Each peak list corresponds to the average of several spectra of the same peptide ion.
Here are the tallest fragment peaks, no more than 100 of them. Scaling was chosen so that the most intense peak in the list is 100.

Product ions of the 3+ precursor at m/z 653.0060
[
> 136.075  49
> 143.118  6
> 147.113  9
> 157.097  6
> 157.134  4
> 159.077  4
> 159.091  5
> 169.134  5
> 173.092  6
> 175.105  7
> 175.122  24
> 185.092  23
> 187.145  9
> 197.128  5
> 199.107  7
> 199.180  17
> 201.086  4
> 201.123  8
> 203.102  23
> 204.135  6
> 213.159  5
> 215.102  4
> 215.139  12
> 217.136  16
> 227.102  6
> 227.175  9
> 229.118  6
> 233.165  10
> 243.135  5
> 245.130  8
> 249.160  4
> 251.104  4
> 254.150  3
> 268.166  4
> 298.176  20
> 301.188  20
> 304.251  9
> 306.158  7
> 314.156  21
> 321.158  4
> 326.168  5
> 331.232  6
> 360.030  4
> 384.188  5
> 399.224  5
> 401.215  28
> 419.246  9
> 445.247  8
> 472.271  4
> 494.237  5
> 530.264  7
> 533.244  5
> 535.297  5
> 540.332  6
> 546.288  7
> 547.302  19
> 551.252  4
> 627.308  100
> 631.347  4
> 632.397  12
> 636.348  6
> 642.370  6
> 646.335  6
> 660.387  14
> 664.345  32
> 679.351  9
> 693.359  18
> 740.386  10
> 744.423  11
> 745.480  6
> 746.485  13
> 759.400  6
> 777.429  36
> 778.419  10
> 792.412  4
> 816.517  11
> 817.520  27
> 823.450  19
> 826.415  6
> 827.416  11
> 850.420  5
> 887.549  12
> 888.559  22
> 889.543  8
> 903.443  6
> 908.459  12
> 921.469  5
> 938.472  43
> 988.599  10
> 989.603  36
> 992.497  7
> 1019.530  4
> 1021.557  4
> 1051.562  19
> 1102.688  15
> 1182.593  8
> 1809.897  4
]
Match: E(pyro)HGGIGLIM(ox)IDYLQLMR (near certain, 99%)
Modifications: cyclisation to pyroglutamate on E1 and oxidation on M9; Calculated monoisotopic mass: 1955.9961 Da; Intensity explained: 21%; Backbone bonds with an ion: 11 of 16; From protein: Replicative DNA helicase DnaB (dnaB, P0ACB0); Residues: 333-349; Protein's organism: Escherichia coli
Fragment ions: imm Y 136.08, y1 175.12, y2 306.16, y3 419.25, y4-NH3 530.26, b6 533.24, y4 547.30, b7 646.34, y5 660.39, b8 759.40, y6 823.45, b15²⁺ 826.42, y7-NH3 921.47, y7 938.47, b10 1019.53, y8 1051.56

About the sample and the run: The sample material stems from Escherichia coli. How were the ions fragmented? By HCD.